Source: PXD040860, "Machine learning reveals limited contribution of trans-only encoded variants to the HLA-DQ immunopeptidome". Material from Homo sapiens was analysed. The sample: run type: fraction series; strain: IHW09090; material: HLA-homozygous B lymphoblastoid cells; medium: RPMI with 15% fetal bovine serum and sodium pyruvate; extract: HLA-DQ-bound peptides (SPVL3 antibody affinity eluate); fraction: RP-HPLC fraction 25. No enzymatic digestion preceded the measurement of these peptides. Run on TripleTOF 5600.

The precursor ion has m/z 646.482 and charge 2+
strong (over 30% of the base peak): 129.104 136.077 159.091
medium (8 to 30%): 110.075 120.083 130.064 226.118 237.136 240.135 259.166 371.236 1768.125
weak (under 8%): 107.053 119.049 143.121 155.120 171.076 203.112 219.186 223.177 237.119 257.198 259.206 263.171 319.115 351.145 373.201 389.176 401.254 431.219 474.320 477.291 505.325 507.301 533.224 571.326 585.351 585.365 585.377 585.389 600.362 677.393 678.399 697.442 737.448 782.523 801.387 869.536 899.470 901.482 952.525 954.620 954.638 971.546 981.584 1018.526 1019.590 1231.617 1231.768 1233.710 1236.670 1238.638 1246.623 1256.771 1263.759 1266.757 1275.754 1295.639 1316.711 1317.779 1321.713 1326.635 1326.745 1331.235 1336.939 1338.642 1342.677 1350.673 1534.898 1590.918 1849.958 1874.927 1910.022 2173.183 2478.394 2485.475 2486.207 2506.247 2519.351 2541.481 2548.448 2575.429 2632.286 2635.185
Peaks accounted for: no assignments
Candidate peptides:
  KILVIILVLGIV-[Amidated] 0.60
Observed mass: 1290.949 Da